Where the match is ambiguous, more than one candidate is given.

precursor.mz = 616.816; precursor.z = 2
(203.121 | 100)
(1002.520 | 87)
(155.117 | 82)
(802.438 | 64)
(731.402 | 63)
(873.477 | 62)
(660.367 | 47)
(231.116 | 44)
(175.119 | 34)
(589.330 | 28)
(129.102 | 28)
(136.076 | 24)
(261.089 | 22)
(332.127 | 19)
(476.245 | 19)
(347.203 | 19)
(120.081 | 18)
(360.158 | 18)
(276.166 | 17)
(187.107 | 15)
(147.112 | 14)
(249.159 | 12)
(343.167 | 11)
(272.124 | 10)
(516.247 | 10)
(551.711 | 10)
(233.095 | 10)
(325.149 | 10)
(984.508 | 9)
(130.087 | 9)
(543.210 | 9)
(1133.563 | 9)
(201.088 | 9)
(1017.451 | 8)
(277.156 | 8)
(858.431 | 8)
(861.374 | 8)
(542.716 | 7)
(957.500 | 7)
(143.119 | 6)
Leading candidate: VMEAAAALEATR [almost certain]
Formula: C51H89N15O18S
Theoretical neutral mass: 1231.6231 Da
Bonds covered: 11 of 11
Protein match: Transmembrane protein 191 (Tmem191, Q9JJB1)
Residues: 181-192
Protein's organism: Mus musculus
Order not shown by the fragments: none
What each peak is:
175.12  y1
201.09  EA internal
203.12  a2
231.12  b2
233.10  ME-28 internal
261.09  ME internal
272.12  EAA internal
276.17  y2
332.13  MEA internal
347.20  y3
360.16  b3
476.25  y4
589.33  y5
660.37  y6
731.40  y7
802.44  y8
873.48  y9
984.51  y10-18
1002.52  y10
1133.56  y11

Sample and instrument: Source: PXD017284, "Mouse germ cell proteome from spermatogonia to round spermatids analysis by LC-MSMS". Organism(s): Mus musculus. Sample conditions: material: male germ cells; time: round spermatids; fraction: fraction 1. Digestion protease: trypsin. Which instrument and fragmentation? Q Exactive HF and HCD.